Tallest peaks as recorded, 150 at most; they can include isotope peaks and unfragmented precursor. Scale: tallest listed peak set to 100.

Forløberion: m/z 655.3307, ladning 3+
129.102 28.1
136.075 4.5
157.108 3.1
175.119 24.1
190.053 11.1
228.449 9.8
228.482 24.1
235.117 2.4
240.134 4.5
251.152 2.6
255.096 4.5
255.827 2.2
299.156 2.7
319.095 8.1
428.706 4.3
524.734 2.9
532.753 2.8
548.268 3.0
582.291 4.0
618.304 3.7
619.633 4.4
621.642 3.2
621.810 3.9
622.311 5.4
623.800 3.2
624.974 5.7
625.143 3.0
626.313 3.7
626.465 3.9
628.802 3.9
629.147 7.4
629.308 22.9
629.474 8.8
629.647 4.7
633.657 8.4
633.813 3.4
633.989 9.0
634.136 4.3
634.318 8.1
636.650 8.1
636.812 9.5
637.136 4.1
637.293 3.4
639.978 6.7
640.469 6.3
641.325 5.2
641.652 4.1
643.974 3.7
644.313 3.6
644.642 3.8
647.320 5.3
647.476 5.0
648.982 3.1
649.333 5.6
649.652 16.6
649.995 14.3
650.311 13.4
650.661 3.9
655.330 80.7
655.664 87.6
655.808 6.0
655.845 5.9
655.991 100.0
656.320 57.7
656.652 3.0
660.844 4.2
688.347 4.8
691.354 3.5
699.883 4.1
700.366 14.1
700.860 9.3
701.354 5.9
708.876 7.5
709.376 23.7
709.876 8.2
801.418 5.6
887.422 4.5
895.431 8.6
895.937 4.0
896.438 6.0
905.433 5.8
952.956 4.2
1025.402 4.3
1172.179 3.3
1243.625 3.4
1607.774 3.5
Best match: RNEGRNEAHVLNGINDR
Posterior probability: 90%
Next best: none
Intensity explained: 29%
Protein: NEDD4-binding protein 2-like 2 (N4BP2L2, Q92802)
Fragment ions: 157.108 (y1-H2O); 175.119 (y1); 428.706 (b7^2); 532.753 (b9^2); 582.291 (b10^2); 649.333 (precursor-H2O^3); 649.652 (precursor-NH3^3); 655.330 (precursor^3); 655.664 (precursor^3+i); 688.347 (y6); 801.418 (y7); 895.431 (b16^2); 895.937 (b16^2+i); 896.438 (b16^2+2i)

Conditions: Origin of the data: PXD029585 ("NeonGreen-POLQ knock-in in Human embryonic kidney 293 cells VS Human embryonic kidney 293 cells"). Organism: Homo sapiens. Recorded for this sample: strain: HEK-293T; material: nuclear extract; extract: mNeonGreen-Trap immunoprecipitation. Digestion was done with trypsin. Recorded with HCD fragmentation (instrument: Orbitrap Exploris 480).